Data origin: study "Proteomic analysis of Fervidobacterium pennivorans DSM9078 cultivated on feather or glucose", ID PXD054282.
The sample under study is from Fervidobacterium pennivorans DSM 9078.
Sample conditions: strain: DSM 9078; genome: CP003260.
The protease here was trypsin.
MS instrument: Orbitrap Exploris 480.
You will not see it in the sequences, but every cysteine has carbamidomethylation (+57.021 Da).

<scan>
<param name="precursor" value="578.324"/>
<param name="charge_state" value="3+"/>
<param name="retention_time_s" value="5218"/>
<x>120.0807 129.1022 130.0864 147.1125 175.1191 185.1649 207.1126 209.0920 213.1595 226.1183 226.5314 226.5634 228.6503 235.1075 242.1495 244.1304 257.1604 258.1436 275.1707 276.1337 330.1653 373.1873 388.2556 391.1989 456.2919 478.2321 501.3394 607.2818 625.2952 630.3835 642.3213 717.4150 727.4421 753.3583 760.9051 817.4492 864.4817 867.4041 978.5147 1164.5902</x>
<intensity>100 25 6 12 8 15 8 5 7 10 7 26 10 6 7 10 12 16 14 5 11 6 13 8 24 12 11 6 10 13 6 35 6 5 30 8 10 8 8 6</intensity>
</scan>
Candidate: VLNIQSTIDTGLPAIR and a sodium ion in place of a proton (+21.982 Da), position not fixed by the fragments
ID confidence: outside chance, 20%
Other candidates: VLNIQSTIDTGLPALR with a sodium ion in place of a proton (+21.982 Da); the site is not settled [outside chance, 20%]
Mass alone cannot separate the I and L versions.
Peaks accounted for, assuming the first:
- y14++, 760.9051
- y4, 456.2919
- a2, 185.1649
- y4++, 228.6503
- y15++, 817.4492
- y1, 175.1191
- b2, 213.1595
- y7, 727.4421
- b11, 1164.5902